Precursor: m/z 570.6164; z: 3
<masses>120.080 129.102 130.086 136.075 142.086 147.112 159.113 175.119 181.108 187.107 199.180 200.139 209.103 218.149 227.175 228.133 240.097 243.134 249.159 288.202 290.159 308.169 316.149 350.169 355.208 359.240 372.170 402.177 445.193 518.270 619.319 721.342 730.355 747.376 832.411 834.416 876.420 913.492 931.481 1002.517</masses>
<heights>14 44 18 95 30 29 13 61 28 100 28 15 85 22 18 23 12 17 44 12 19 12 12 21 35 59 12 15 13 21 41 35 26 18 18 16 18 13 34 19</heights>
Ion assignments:
- 129.102: y1-H2O
- 130.086: y1-NH3
- 136.075: imm. Y
- 147.112: y1
- 200.139: y2-H2O
- 218.149: y2
- 249.159: a2
- 355.208: y3
- 402.177: internal TYH
- 445.193: internal K(+58.01)EE
- 518.270: y4
- 619.319: y5
- 721.342: b5
- 730.355: y6-NH3
- 747.376: y6
- 834.416: b6
- 876.420: y7
Potential peptides:
1. LYK(+58.01)EELEQTYHAK (70%)
Neutral mass: 1708.827 Da

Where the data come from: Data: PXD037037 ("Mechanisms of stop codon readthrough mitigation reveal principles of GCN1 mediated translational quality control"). The study covers Caenorhabditis elegans and Homo sapiens. Protein cleavage by trypsin. The fragmentation method was HCD, and the measurements were made on Q Exactive HF.